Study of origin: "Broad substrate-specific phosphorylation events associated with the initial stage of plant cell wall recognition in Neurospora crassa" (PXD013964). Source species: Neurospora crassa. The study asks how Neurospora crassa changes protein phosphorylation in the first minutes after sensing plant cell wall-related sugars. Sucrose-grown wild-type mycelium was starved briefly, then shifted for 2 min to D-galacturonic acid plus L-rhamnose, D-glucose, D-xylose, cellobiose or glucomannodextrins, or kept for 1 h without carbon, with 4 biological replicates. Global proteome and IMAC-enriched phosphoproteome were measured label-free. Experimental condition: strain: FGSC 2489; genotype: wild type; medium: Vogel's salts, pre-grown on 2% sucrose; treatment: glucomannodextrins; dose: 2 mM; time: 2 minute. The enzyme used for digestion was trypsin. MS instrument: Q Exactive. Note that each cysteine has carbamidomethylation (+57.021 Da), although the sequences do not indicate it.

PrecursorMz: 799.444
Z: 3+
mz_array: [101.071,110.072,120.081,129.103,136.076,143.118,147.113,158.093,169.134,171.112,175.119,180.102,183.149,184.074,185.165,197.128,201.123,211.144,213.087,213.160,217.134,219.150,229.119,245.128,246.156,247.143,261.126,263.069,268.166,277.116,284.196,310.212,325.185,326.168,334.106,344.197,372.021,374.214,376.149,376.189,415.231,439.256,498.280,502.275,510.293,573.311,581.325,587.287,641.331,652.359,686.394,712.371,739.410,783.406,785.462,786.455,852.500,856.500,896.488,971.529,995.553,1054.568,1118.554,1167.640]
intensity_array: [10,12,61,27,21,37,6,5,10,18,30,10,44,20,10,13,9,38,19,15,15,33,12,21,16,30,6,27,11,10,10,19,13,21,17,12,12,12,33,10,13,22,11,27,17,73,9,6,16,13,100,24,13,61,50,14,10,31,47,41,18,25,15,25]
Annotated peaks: imm. Q (101.071), a2 (143.118), y1-NH3 (158.093), b2 (171.112), y1 (175.119), y2 (246.156), b3 (268.166), internal ALV (284.196), internal VPI (310.212), internal M[Oxidation]DA (334.106), y3 (374.214), internal PIVE (439.256), y4 (502.275), internal PIVEA (510.293), y5 (573.311), internal PIVEAM (641.331), y6 (686.394), y7 (785.462), y8 (856.500), y9 (971.529), y10-CH4SO (1054.568), y10 (1118.554), y11-CH4SO (1167.640)
Likeliest peptide: AVPIVEAMAALVIM[Oxidation]DAVLAQQAR (prob. 0.95)
Elemental formula: C105H182N28O31S2; Monoisotopic mass: 2395.2967 Da; Protein match: Chorismate synthase aro-2 (aro-2, Q12640); Precursor neutral mass: 2395.310 Da; Order not fixed by the main ion series: A1-V2, I4-I13